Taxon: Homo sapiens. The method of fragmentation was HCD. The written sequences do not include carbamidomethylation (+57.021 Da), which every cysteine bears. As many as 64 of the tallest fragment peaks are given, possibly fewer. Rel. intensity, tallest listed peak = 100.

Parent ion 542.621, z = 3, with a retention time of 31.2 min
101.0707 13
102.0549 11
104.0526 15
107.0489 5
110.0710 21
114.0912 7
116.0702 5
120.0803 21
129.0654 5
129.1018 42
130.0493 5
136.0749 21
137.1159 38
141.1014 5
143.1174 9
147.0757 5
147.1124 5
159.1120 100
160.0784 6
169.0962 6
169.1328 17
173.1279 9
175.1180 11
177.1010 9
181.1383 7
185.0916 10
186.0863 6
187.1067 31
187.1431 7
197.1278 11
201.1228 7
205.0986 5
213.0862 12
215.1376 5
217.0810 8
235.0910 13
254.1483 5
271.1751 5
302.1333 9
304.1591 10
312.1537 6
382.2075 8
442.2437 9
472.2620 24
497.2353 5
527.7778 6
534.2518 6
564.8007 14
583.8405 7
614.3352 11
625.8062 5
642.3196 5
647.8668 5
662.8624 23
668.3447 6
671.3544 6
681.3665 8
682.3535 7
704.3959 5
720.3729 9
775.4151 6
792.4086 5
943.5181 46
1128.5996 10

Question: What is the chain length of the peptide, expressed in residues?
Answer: The peptide is 15 residues long.

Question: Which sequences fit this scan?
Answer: SVDPVGQPALKTEER [secure]

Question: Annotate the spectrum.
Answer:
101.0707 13 Imm-Q
102.0549 11 Imm-E
104.0526 15 none
107.0489 5 none
110.0710 21 none
114.0912 7 none
116.0702 5 none
120.0803 21 none
129.0654 5 none
129.1018 42 none
130.0493 5 none
136.0749 21 none
137.1159 38 none
141.1014 5 none
143.1174 9 none
147.0757 5 none
147.1124 5 none
159.1120 100 a2+
160.0784 6 none
169.0962 6 b2-H2O+
169.1328 17 PV-CO internal
173.1279 9 none
175.1180 11 y1+
177.1010 9 none
181.1383 7 none
185.0916 10 DP-CO internal
186.0863 6 GQ internal
187.1067 31 b2+
187.1431 7 none
197.1278 11 PV internal
201.1228 7 none
205.0986 5 none
213.0862 12 DP internal
215.1376 5 none
217.0810 8 none
235.0910 13 none
254.1483 5 PVG internal
271.1751 5 none
302.1333 9 b3+
304.1591 10 y2+
312.1537 6 VDP internal
382.2075 8 PVGQ internal
442.2437 9 y12+++
472.2620 24 y8++
497.2353 5 none
527.7778 6 y9-NH3++
534.2518 6 y4+
564.8007 14 y10++
583.8405 7 none
614.3352 11 y11++
625.8062 5 none
642.3196 5 none
647.8668 5 none
662.8624 23 y12++
668.3447 6 none
671.3544 6 none
681.3665 8 none
682.3535 7 none
704.3959 5 none
720.3729 9 y13++
775.4151 6 none
792.4086 5 none
943.5181 46 y8+
1128.5996 10 y10+